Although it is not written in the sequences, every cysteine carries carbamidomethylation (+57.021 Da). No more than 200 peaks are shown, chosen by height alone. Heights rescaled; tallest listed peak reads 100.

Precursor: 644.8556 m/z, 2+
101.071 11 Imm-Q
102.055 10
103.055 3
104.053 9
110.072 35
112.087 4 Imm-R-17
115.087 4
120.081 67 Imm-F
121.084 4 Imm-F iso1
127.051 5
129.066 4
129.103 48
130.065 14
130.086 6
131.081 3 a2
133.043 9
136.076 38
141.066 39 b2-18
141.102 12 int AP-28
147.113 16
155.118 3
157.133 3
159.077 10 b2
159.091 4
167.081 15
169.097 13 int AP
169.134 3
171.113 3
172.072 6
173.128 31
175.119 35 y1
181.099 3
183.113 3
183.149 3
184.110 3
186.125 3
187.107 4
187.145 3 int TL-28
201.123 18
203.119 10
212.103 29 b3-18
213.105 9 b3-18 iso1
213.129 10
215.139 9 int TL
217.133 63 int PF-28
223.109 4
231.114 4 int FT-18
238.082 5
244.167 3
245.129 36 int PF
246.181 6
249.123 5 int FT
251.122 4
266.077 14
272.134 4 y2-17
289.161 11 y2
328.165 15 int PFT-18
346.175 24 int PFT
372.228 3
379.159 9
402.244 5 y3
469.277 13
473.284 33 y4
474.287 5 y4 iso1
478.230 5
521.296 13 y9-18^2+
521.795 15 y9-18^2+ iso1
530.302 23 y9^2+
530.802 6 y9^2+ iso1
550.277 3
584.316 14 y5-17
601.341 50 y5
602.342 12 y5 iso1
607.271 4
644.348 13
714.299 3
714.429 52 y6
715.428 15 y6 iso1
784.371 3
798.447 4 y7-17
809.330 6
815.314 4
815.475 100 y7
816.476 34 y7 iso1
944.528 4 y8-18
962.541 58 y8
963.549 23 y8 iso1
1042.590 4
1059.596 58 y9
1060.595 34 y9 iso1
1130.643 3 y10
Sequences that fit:
- GTAPFTLQALNR | 99%
Mods: none; Molecular formula: C57H93N17O17; Calculated monoisotopic mass: 1287.6935 Da; Precursor error: +2.4 ppm; Bonds covered: 10 of 11; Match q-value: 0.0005; Protein match: Chitin-binding type-2 domain-containing protein (DPMN_064731, A0A9D4CE42); Location: 174-185; Species: Dreissena polymorpha; Order not fixed by the main ion series: G1-T2

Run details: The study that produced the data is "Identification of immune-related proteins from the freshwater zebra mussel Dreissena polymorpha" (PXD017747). The sample was sourced from Dreissena polymorpha. Proteins were cut into peptides with trypsin. Instrument = Q Exactive HF.